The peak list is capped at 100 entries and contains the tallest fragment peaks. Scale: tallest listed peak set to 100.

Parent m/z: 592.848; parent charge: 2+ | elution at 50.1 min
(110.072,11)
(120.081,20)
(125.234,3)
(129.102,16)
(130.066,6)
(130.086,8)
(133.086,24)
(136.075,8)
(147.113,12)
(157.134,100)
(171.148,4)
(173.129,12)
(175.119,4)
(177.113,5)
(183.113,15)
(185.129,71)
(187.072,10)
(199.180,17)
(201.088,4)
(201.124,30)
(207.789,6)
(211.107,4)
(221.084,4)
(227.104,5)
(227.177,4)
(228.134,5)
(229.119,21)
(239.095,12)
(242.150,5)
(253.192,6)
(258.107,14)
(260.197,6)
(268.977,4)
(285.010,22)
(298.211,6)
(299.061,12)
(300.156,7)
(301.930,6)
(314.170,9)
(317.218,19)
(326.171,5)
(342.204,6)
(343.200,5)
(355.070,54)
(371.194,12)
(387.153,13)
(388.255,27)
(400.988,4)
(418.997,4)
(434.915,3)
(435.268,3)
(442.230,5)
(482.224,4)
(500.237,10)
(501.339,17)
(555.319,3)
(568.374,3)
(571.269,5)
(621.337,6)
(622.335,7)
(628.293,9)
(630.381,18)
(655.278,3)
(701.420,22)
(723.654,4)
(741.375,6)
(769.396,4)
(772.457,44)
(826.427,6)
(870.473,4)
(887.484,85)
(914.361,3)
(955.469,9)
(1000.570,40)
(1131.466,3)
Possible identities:
- ALIDAAEIAGLK (confident)
PTMs: none; Explained intensity: 64%; Bond coverage: 10 of 11; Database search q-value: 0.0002
Identified fragments: {"a2": 157.134, "y9": 887.484, "b2": 185.129, "y8": 772.457, "y10": 1000.570, "int(ID-CO)": 201.124, "y4": 388.255, "y7": 701.420, "int(ID)": 229.119, "y3": 317.218, "y6": 630.381, "y5": 501.339, "int(LI-CO)": 199.180, "y1-H2O": 129.102, "int(DAA)": 258.107, "int(DAAE)": 387.153, "y1": 147.113, "int(IDAA)": 371.194, "int(DA)": 187.072, "int(AEI)": 314.170, "y1-NH3": 130.086, "int(IDA)": 300.156, "b3": 298.211, "y7-H2O^2+": 342.204, "y2": 260.197, "int(IAG)": 242.150, "int(AE)": 201.088, "int(LI)": 227.177, "b6": 555.319}

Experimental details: The enzyme used for digestion was trypsin. Instrument: Q Exactive, HCD.